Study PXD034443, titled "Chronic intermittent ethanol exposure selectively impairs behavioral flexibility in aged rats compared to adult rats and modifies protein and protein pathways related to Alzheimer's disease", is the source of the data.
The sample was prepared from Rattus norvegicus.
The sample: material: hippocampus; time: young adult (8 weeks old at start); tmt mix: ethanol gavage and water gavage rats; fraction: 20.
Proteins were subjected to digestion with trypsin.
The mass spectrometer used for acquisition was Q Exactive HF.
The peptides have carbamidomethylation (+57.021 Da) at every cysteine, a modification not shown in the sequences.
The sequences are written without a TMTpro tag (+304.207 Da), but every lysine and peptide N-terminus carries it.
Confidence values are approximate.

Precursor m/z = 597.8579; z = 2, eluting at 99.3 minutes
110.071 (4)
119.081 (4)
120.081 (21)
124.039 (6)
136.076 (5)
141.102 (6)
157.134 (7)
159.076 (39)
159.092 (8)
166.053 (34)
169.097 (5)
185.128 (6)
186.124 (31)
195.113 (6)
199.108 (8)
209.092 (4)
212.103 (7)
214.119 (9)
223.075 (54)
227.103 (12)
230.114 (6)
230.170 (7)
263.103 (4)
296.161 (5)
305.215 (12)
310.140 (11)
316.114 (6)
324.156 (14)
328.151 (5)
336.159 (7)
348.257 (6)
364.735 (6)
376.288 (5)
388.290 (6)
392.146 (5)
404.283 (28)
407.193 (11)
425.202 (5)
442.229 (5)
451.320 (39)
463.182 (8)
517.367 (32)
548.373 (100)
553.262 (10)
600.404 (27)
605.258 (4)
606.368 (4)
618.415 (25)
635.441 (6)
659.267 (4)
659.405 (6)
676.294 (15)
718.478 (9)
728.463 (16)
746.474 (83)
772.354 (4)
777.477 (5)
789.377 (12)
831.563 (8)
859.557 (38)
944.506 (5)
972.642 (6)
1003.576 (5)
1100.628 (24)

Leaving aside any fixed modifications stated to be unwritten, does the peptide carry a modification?
Yes. Modification entry: oxidation on M8.

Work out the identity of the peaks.
y2-CH4SO+: 159.076
y1+: 166.053
y2+: 223.075
cleaved tag: 305.215
y3+: 336.159
a1+: 376.288
b1+: 404.283
b2+: 517.367
b3-H2O+: 600.404
b3+: 618.415
a4+: 718.478
b4-H2O+: 728.463
b4+: 746.474
a5+: 831.563
b5+: 859.557
b6+: 972.642

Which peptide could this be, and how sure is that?
VLTQLLGM(+15.99)
Confidence: 0.99

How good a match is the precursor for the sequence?
m/z calculated: 597.8580. Resulting error: -0.2 ppm.

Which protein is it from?
V-type proton ATPase subunit G (Atp6v1g2, F7EMR7), residues 95 to 102; the same sequence is also encoded elsewhere (other genes: 1).